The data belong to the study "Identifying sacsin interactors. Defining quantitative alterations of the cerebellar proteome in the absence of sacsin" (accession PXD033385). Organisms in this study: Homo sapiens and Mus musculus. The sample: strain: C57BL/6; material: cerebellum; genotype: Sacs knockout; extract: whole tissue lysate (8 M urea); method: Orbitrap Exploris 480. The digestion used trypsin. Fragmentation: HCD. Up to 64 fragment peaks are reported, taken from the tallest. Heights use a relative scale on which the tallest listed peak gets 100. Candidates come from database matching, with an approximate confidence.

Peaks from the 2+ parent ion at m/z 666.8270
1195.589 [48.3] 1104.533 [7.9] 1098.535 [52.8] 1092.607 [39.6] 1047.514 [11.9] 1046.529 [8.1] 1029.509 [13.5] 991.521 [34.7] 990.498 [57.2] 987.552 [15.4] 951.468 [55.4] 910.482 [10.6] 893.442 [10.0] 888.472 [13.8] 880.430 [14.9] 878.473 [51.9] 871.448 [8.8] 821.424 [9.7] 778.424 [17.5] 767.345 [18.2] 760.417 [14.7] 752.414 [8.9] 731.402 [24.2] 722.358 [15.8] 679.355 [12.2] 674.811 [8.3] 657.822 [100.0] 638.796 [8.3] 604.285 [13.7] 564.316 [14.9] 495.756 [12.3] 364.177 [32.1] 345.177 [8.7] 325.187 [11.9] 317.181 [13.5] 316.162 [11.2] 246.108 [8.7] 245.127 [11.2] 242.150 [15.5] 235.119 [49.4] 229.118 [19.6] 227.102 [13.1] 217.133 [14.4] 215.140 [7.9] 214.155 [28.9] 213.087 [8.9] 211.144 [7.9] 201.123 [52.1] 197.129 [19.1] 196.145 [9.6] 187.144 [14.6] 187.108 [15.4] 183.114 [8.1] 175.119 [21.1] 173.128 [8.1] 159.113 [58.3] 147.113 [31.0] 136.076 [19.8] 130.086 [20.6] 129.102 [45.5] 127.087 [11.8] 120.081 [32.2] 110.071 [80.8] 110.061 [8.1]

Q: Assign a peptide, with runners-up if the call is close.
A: HPFALYGWGER, almost certain, 99%

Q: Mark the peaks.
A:
657.82 → parent-H2O(2+)
110.07 → immonium H
951.47 → y8
1098.54 → y9
235.12 → b2
1195.59 → y10
120.08 → immonium F
364.18 → b3-H2O
175.12 → y1
136.08 → immonium Y
767.35 → y6
880.43 → y7
604.29 → y5

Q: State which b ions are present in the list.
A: b2.

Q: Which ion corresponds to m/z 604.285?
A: The peak at m/z 604.285 is the ion y5, which here means the last 5 residues (GWGER), charge 1+.

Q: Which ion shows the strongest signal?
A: m/z 657.822, ion parent-H2O(2+), the whole peptide after loss of water.